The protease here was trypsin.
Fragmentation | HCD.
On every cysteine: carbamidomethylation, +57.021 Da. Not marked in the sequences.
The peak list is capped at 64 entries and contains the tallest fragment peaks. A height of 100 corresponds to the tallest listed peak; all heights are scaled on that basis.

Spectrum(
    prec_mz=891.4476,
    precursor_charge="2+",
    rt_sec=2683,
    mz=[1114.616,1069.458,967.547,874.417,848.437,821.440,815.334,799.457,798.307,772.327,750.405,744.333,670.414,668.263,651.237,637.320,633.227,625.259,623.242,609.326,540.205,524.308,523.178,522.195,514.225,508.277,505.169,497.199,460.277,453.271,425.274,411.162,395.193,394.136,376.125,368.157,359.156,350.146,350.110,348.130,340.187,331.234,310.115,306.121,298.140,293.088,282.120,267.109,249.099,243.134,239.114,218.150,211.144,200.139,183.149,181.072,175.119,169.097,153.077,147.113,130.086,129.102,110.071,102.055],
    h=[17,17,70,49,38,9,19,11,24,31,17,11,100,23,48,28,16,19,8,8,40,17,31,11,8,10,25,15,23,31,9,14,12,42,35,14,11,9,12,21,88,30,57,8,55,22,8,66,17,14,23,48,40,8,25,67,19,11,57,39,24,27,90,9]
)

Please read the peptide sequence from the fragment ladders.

Precursor m/z 891.4476 at 2+ works out to 1780.881 Da neutral mass.

y series, C-terminal residue first, counted from water plus a proton (19.018):
y1 147.113: +128.095 = K
y2 218.150: +71.037 = A
y3 331.234: +113.084 = L/I
y4 460.277: +129.043 = E
y6 670.414: +210.137 = a gap that may be L/I + P (this step gives no order)
y7 799.457: +129.043 = E
y9 967.547: +168.090 = a gap that may be A + P (this step gives no order)
y10 1114.616: +147.069 = F
Spacing between the final y ion and MH+: 667.27 = a gap, left open

In the b series, reading runs from the N-terminus and begins at a proton (1.007):
b1 181.072: +180.065 = H with the terminal +43.01
b2 310.115: +129.043 = E
b3 411.162: +101.047 = T
b4 540.205: +129.043 = E
b5 668.263: +128.058 = Q
b6 815.334: +147.071 = F

So far the sequence reads (+43.01)-HETEQF[gap 168.090]E[gap 210.137]ELAK, with masses in place of the unread parts. Each L may be isoleucine.

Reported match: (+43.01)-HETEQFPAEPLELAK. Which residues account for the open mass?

PA accounts for the 168.090 gap (calc. 168.090).
PL accounts for the 210.137 gap (calc. 210.137).
Total: 1780.863 Da calculated, 1780.881 Da from the precursor.

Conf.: high
Fragment ions: 670.414 is y6; 110.071 is immonium H; 340.187 is internal EPL; 967.547 is y9; 181.072 is b1; 310.115 is b2; 153.077 is a1; 298.140 is internal PAE; 218.150 is y2; 651.237 is b5-17; 540.205 is b4; 211.144 is internal PL; 147.113 is y1; 453.271 is internal PLEL; 331.234 is y3; 637.320 is internal PAEPLE; 129.102 is y1-18; 183.149 is internal PL-28; 798.307 is b6-17; 130.086 is y1-17; 460.277 is y4; 668.263 is b5; 815.334 is b6; 524.308 is internal PLELA; 1114.616 is y10; 411.162 is b3; 243.134 is internal LE; 395.193 is internal PAEP; 169.097 is internal PA; 522.195 is b4-18; 359.156 is internal TEQ; 799.457 is y7; 508.277 is internal PAEPL; 102.055 is immonium E; 200.139 is y2-18; 282.120 is a2